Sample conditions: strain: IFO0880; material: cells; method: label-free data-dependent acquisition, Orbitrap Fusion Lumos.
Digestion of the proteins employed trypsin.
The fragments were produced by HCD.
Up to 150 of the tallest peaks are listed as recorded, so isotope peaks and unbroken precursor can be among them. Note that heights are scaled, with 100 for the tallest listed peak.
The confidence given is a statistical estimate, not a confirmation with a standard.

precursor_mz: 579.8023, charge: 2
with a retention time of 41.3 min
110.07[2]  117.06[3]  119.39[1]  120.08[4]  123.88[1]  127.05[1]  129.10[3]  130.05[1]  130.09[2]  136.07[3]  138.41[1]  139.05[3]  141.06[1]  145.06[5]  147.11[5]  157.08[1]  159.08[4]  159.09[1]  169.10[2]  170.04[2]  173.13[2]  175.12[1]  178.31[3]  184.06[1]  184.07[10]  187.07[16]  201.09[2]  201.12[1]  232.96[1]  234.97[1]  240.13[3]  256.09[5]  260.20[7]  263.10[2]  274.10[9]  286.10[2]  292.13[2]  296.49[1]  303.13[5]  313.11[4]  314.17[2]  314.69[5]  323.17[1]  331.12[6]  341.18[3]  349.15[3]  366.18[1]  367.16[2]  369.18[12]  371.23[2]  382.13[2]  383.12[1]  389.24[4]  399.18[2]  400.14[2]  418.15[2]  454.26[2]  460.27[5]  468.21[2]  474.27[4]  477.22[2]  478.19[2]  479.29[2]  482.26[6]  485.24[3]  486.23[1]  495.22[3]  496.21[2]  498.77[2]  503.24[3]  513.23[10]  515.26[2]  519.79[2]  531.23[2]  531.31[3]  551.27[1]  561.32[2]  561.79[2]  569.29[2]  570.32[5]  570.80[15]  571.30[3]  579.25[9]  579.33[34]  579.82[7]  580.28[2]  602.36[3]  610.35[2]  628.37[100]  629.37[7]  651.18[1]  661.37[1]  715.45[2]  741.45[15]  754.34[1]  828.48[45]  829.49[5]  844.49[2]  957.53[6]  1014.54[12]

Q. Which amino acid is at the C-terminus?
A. Lysine (K)

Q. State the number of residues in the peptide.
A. Peptide length = 12 residues.

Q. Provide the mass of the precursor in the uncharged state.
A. Taking the proton mass 1.00728 off the m/z and then multiplying by 2 gives 1157.590 Da.

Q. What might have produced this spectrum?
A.
#1 GSGESLPAAELK (prob. 99%)

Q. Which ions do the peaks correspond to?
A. a2 117.06 | b2-H2O 127.05 | y1-H2O 129.10 | y1-NH3 130.09 | b2 145.06 | y1 147.11 | int. GE-CO 159.08 | int. PA 169.10 | int. SL-CO 173.13 | b3-H2O 184.07 | int. GE 187.07 | int. AE 201.09 | int. SL 201.12 | int. PAA 240.13 | int. SGE-H2O 256.09 | y2 260.20 | int. SGE 274.10 | a4 303.13 | b4-H2O 313.11 | int. AEL 314.17 | y6++ 314.69 | b4 331.12 | int. PAAE 369.18 | y7++ 371.23 | y3 389.24 | b5-H2O 400.14 | b5 418.15 | y4 460.27 | int. PAAEL 482.26 | y10-H2O++ 498.77 | a6 503.24 | b6-H2O 513.23 | b6 531.23 | y5 531.31 | prec-H2O++ 570.80 | prec-H2O++ isotope 571.30 | y6-H2O 610.35 | y6 628.37 | y6 isotope 629.37 | y7 741.45 | y8 828.48 | y8 isotope 829.49 | y9 957.53 | y10 1014.54

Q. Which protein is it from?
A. Proline iminopeptidase (AAT19DRAFT_8952, A0A2T0AIR6, Rhodotorula toruloides), residues 98 to 109 (shared; other genes: 2).

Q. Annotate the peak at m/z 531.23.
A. Peak at m/z 531.23, assigned b6: the first 6 residues (GSGESL), charge 1+.

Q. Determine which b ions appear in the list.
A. b2, b4, b5 and b6.